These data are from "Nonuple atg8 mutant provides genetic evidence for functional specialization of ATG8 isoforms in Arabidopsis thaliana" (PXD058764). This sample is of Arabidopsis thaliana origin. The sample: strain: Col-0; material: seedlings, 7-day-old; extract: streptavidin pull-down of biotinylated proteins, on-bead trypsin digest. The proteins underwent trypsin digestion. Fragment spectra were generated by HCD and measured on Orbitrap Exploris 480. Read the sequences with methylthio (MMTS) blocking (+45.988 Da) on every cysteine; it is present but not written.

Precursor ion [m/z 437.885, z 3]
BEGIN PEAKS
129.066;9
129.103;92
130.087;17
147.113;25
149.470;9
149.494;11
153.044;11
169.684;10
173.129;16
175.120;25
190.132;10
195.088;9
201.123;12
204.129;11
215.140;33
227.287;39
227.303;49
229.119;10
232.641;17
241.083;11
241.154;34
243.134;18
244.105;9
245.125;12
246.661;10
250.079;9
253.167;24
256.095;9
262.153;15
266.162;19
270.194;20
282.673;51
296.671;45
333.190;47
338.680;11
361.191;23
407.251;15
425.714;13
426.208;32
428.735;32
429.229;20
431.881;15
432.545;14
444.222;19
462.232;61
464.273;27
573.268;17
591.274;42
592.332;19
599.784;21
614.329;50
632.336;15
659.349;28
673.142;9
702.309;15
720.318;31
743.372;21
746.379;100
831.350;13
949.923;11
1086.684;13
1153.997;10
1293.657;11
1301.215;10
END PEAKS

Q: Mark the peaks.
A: y4 = 462.232 | y3 = 333.190 | b5(2+) = 296.671 | y5 = 591.274 | y6 = 720.318 | b4 = 464.273 | y1 = 175.120 | b2-NH3 = 253.167 | b6(2+) = 361.191 | y10(2+) = 599.784 | b2 = 270.194 | b5 = 592.332 | y4-H2O = 444.222 | b4(2+) = 232.641 | y5-H2O = 573.268 | p-H2O(3+) = 431.881 | y2 = 262.153 | y6-H2O = 702.309 | b3 = 407.251 | b7(2+) = 425.714 | y7-NH3 = 831.350 | y2-NH3 = 245.125 | b3(2+) = 204.129

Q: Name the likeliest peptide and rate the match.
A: {"LRHGQEEEASR": "99%"}

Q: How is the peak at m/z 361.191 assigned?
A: The m/z 361.191 peak is b6(2+), meaning the first 6 residues (LRHGQE), charge 2+.

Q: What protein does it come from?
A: Signal recognition particle subunit SRP72 (At1g67680, Q9FXD4), residues 483 to 493; number of other genes with the same peptide: 8.

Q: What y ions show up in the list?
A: y1, y2, y3, y4, y5, y6 and y10.

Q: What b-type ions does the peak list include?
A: b2, b3, b4, b5, b6 and b7.